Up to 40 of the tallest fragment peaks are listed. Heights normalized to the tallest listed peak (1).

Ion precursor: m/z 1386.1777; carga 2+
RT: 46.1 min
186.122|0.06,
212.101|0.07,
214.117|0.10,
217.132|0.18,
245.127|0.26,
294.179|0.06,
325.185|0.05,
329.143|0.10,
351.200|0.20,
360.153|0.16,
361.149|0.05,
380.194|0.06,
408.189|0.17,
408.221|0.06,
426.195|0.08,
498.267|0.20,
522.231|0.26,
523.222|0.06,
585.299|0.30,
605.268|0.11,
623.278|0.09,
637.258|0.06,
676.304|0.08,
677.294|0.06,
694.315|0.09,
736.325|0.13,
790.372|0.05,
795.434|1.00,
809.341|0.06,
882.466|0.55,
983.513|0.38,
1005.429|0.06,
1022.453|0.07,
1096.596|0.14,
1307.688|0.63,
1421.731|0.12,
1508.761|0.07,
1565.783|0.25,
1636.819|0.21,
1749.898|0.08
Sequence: NVDPFYNTALAGSNPNLTSPLSFGFK, 0.99
Mods: none; Formula: C127H187N31O39; Theoretical neutral mass: 2770.3602 Da; Error: -7.0 ppm; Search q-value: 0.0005; From protein: Uncharacterized protein (Fjoh_3442, A5FEB7); Position in protein: 184-209; Order not fixed by the main ion series: N1-V2, F5-Y6, N7-A9, P15-N16, P20-L21, F25-K26
Peak identities: 186.12 (a_2) | 212.10 (NP internal) | 214.12 (b_2) | 217.13 (PF-CO internal) | 245.13 (PF internal) | 294.18 (y_2) | 325.19 (PNL internal) | 329.14 (b_3) | 351.20 (y_3) | 360.15 (DPF internal) | 408.19 (b_4-H2O) | 426.20 (b_4) | 498.27 (y_4) | 522.23 (PFYN internal) | 585.30 (y_5) | 623.28 (PFYNT internal) | 694.32 (PFYNTA internal) | 736.33 (b_6) | 795.43 (y_7) | 882.47 (y_8) | 983.51 (y_9) | 1005.43 (b_9-NH3) | 1022.45 (b_9) | 1096.60 (y_10) | 1307.69 (y_12) | 1421.73 (y_13) | 1508.76 (y_14) | 1565.78 (y_15) | 1636.82 (y_16) | 1749.90 (y_17)

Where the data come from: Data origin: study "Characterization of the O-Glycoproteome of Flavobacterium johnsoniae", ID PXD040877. The sample analysed here came from Flavobacterium johnsoniae UW101. Experimental condition: strain: UW101; material: soluble fraction; extract: SDS-PAGE gel bands, trypsin digest. Protease for the digest: trypsin. Run on Orbitrap Fusion Lumos.